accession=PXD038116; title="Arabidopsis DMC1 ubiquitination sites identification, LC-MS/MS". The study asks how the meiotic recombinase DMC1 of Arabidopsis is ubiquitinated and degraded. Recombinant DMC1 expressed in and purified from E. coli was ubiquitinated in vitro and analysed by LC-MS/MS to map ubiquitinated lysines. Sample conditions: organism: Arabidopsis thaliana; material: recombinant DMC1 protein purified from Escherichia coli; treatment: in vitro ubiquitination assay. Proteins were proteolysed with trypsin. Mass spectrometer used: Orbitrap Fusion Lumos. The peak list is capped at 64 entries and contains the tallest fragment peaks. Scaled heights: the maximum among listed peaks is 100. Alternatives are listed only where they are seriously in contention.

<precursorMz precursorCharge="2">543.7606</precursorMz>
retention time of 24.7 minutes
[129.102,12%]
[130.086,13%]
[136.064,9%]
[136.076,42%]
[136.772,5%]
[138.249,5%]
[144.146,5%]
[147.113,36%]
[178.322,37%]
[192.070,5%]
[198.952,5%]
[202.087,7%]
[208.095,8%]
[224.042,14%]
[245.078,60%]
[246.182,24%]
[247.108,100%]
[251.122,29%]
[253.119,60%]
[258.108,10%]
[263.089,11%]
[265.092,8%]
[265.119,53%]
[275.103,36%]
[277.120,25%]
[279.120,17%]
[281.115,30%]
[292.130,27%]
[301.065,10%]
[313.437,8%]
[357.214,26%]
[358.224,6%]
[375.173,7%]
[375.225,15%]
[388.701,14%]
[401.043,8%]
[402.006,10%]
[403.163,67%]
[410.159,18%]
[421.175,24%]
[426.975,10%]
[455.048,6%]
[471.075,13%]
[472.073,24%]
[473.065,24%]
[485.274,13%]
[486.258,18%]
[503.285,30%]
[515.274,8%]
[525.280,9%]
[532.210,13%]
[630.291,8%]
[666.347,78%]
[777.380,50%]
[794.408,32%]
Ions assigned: 666.35 = y5 | 403.16 = b3-H2O | 265.12 = a2 | 777.38 = y6-NH3 | 136.08 = imm. Y | 275.10 = b2-H2O | 147.11 = y1 | 794.41 = y6 | 503.29 = y4 | 292.13 = internal YQ | 357.21 = y3-H2O | 421.18 = b3 | 246.18 = y2 | 486.26 = y4-NH3 | 375.23 = y3 | 388.70 = y6-H2O++ | 130.09 = y1-NH3 | 485.27 = y4-H2O | 129.10 = y1-H2O | 258.11 = internal QE
Ranking: {"EYQYQEVK": "firm, 99%"}
PTMs: none | Intensity explained: 50% | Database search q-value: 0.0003 | Precursor neutral mass: 1085.507 Da | Residues the ladder does not order: E1-Y2